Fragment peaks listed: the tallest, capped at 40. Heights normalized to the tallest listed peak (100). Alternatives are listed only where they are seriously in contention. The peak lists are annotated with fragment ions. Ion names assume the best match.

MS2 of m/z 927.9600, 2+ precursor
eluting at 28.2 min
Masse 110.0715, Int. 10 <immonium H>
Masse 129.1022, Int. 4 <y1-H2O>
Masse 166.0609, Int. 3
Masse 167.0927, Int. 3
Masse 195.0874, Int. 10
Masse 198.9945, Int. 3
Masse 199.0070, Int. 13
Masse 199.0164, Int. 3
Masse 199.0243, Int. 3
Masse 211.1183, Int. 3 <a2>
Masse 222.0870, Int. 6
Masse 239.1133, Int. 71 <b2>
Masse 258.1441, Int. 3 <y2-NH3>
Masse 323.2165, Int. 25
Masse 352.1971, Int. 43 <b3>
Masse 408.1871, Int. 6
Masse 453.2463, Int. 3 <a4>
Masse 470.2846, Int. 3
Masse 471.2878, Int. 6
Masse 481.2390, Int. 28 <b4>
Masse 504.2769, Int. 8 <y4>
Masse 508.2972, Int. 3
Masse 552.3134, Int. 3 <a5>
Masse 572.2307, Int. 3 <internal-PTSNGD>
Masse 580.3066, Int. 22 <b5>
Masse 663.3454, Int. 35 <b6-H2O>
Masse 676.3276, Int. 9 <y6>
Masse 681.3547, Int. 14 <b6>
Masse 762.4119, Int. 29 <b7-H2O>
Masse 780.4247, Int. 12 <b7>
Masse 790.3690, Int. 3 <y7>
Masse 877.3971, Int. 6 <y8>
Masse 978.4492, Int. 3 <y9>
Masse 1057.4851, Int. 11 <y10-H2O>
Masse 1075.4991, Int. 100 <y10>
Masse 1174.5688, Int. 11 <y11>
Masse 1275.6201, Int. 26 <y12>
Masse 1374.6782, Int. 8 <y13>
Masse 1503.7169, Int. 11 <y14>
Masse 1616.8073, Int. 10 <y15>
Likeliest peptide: THIEVTVPTSNGDQTQK (confidence 0.99)
Elemental formula: C77H127N23O30
Calculated monoisotopic mass: 1853.9119 Da
Share of listed intensity explained: 85%
Bonds covered: 11 of 16
From protein: Protein 4.1 (EPB41, P11171)
Location: 619-635
Precursor neutral mass: 1853.905 Da

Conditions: The sample was sourced from Homo sapiens. Conditions of this sample: strain: HEK293; material: cells; extract: total proteome; method: SILAC labelling; fraction: 02. Proteolytic enzyme: trypsin. Fragmentation = HCD.